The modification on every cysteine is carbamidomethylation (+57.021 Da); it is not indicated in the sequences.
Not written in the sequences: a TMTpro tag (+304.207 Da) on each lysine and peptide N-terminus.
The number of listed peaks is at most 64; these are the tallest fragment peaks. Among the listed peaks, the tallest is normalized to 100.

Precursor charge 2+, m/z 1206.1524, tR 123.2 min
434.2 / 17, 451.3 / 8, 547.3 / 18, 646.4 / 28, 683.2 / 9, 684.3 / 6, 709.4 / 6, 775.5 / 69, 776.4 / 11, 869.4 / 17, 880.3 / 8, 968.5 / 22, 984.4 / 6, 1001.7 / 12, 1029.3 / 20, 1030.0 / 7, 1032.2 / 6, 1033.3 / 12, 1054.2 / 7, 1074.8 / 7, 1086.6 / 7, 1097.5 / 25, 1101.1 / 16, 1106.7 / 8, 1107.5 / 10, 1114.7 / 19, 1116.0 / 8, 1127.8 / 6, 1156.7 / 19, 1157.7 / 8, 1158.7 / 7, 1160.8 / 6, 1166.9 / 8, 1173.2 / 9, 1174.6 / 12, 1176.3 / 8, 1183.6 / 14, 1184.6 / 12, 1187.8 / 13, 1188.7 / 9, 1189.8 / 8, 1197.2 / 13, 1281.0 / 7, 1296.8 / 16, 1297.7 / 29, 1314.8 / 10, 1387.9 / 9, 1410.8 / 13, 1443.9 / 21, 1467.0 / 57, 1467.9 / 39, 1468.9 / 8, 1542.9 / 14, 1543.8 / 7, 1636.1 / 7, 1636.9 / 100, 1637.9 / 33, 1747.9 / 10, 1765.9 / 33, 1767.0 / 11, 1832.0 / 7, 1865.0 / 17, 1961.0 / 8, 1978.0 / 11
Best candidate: EIVEPELSIEVCEEK 99%
Monoisotopic mass: 2410.2798 Da | Precursor error: +4.3 ppm | Intensity explained: 63% | Bonds covered: 12 of 14 | From protein: Cytoskeleton-associated protein 5 (CKAP5, Q14008) | Protein positions: 581-595 | Organism: Homo sapiens | Observed mass: 2410.290 Da | Order taken from the database: P5-E6, S8-I9
Peak identities: 434.2 (b1) | 451.3 (y1) | 547.3 (b2) | 646.4 (b3) | 709.4 (y3) | 775.5 (b4) | 776.4 (b4 isotope) | 869.4 (y4) | 968.5 (y5) | 1001.7 (b6) | 1086.6 (a7) | 1097.5 (y6) | 1114.7 (b7) | 1183.6 (b8-H2O) | 1184.6 (b8-H2O isotope) | 1197.2 (parent-H2O²⁺) | 1296.8 (b9-H2O) | 1297.7 (y8) | 1314.8 (b9) | 1410.8 (y9) | 1443.9 (b10) | 1542.9 (b11) | 1543.8 (b11 isotope) | 1636.9 (y11) | 1637.9 (y11 isotope) | 1747.9 (y12-H2O) | 1765.9 (y12) | 1767.0 (y12 isotope) | 1832.0 (b13) | 1865.0 (y13) | 1961.0 (b14) | 1978.0 (y14)

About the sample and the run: Sample source (organism): Homo sapiens. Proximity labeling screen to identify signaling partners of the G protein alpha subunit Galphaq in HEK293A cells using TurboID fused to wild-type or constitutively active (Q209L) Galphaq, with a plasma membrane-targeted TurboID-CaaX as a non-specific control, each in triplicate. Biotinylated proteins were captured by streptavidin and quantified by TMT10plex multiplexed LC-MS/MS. Sample details: strain: HEK293A; material: cells; extract: streptavidin pulldown of biotinylated proteins; multiplexed conditions: Galphaq(Q209L)-TurboID, Galphaq(wild type)-TurboID, TurboID-CaaX control. The peptides result from digestion with trypsin. Instrument: Orbitrap Fusion (fragmentation by CID). MS2 resolution: low (0.5 m/z tolerance).